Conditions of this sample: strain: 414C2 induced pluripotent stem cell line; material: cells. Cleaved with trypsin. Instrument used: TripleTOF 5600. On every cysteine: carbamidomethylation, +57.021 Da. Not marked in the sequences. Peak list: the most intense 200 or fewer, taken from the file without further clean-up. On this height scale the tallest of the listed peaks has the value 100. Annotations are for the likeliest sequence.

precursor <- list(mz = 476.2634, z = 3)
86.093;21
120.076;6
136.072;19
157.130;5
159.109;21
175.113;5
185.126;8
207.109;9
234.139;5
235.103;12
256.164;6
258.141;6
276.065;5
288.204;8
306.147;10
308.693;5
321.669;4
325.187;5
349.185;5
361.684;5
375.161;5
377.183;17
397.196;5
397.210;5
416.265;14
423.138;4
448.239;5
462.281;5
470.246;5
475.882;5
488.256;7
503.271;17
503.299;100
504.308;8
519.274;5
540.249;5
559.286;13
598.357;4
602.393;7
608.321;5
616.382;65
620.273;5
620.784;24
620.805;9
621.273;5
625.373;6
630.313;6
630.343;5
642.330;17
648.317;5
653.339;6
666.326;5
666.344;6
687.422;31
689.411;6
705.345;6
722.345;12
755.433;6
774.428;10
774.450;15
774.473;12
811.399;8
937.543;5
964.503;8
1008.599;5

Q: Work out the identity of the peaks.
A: 185.126 b2, 256.164 b3, 288.204 y2, 306.147 int. AAY, 308.693 y5^2, 377.183 int. AAYA, 416.265 y3, 503.299 y4, 598.357 y5-18, 616.382 y5, 653.339 b6, 687.422 y6, 722.345 b7-18, 774.450 y7, 811.399 b8

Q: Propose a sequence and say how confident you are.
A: IAAYAYSALSQIR (confidence 99%)

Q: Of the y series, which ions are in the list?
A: y2, y3, y4, y5, y6 and y7.

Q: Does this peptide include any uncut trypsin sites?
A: No site was missed.